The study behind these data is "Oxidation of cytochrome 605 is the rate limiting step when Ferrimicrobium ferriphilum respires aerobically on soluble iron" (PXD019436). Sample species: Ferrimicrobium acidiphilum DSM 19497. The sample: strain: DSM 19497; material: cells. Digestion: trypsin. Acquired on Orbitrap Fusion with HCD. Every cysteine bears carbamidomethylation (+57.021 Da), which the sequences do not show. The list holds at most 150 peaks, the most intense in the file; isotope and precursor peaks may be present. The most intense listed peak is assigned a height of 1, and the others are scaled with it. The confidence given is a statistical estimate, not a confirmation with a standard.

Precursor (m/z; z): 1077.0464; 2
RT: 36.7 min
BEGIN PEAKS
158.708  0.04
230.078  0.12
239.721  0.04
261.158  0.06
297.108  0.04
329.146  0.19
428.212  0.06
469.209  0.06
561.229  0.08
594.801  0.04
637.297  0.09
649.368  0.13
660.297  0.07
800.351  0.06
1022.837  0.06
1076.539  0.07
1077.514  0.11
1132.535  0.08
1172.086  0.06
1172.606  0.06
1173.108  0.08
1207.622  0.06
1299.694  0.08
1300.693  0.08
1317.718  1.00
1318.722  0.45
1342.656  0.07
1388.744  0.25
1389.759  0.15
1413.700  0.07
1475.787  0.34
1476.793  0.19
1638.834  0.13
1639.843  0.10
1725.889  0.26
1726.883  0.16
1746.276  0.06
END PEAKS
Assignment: DNVVSYSAPNASTVVFQLNK
Estimated confidence: high
Alternatives: n/a
Modifications: none
Elemental formula: C95H149N25O32
Mass error: -0.8 ppm
Bonds covered: 9 of 19
Species: Ferrimicrobium acidiphilum
Order taken from the database: D1-N2, P9-V15, F16-L18, N19-K20
Peak assignments: 261.158 [y2+], 649.368 [y5+], 1317.718 [y12+], 1388.744 [y13+], 1475.787 [y14+], 1638.834 [y15+], 1725.889 [y16+], 230.078 [b2+], 329.146 [b3+], 428.212 [b4+], 1299.694 [y12-H2O+], 660.297 [b6-H2O+], 1300.693 [y12-H2O+ isotope], 1318.722 [y12+ isotope], 1389.759 [y13+ isotope], 1476.793 [y14+ isotope], 1639.843 [y15+ isotope], 1726.883 [y16+ isotope]